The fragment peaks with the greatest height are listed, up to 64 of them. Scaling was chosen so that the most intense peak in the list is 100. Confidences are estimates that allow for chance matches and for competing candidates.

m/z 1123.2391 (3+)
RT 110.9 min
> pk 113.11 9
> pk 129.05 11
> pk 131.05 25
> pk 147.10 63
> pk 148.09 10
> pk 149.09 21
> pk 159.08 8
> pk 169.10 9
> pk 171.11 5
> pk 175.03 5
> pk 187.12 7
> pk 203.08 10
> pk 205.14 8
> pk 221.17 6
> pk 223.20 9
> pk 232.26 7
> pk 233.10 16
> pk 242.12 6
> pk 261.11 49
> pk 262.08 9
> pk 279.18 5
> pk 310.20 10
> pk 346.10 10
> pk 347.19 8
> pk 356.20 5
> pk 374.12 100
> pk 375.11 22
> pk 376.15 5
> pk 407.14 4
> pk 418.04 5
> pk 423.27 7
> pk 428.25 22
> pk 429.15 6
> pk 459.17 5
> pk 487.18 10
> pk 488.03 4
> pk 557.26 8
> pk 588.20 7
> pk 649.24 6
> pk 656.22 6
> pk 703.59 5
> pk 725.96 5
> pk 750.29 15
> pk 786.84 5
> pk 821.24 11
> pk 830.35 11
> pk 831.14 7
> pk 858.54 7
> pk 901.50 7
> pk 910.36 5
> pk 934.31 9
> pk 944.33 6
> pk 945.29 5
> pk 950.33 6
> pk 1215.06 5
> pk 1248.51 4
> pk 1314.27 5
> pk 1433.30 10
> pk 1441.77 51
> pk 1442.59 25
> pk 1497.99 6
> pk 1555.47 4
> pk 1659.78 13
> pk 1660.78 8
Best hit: M[+15.9949]LLLPSAAEGQGTAITHALTSASSVC[+57.0215]QVEPVGR (confidence 90%)
PTMs: oxidation on M1 and carbamidomethylation on C26
Formula: C142H239N41O49S2
Mass error: +1.3 ppm
Matched intensity: 40%
Cleavages seen: 10 of 32
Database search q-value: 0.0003
Explained peaks:
> pk 113.11 9 [none]
> pk 129.05 11 [none]
> pk 131.05 25 [b2^2+]
> pk 147.10 63 [none]
> pk 148.09 10 [none]
> pk 149.09 21 [none]
> pk 159.08 8 [none]
> pk 169.10 9 [none]
> pk 171.11 5 [none]
> pk 175.03 5 [y1]
> pk 187.12 7 [none]
> pk 203.08 10 [none]
> pk 205.14 8 [none]
> pk 221.17 6 [none]
> pk 223.20 9 [none]
> pk 232.26 7 [y2]
> pk 233.10 16 [a2]
> pk 242.12 6 [none]
> pk 261.11 49 [b2]
> pk 262.08 9 [none]
> pk 279.18 5 [y5^2+]
> pk 310.20 10 [none]
> pk 346.10 10 [a3]
> pk 347.19 8 [none]
> pk 356.20 5 [b3-H2O]
> pk 374.12 100 [b3]
> pk 375.11 22 [b3 iso1]
> pk 376.15 5 [none]
> pk 407.14 4 [none]
> pk 418.04 5 [none]
> pk 423.27 7 [none]
> pk 428.25 22 [y4]
> pk 429.15 6 [y4 iso1]
> pk 459.17 5 [none]
> pk 487.18 10 [b4]
> pk 488.03 4 [none]
> pk 557.26 8 [y5]
> pk 588.20 7 [none]
> pk 649.24 6 [none]
> pk 656.22 6 [y6]
> pk 703.59 5 [none]
> pk 725.96 5 [none]
> pk 750.29 15 [none]
> pk 786.84 5 [none]
> pk 821.24 11 [none]
> pk 830.35 11 [none]
> pk 831.14 7 [none]
> pk 858.54 7 [none]
> pk 901.50 7 [none]
> pk 910.36 5 [none]
> pk 934.31 9 [none]
> pk 944.33 6 [y8]
> pk 945.29 5 [none]
> pk 950.33 6 [y18^2+]
> pk 1215.06 5 [none]
> pk 1248.51 4 [none]
> pk 1314.27 5 [none]
> pk 1433.30 10 [none]
> pk 1441.77 51 [none]
> pk 1442.59 25 [none]
> pk 1497.99 6 [y30^2+]
> pk 1555.47 4 [none]
> pk 1659.78 13 [none]
> pk 1660.78 8 [none]

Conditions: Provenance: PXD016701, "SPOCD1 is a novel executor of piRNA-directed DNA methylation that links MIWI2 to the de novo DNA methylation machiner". The sample was sourced from Mus musculus. The sample: material: foetal testis; time: embryonic day 16.5; genotype: Spocd1 HA-tagged (Spocd1HA/+); treatment: benzonase; extract: anti-HA immunoprecipitation. Enzymatic digestion was performed using trypsin. Spectra were recorded on Orbitrap Fusion Lumos using HCD fragmentation. Fragment m/z values are accurate only to about 0.5.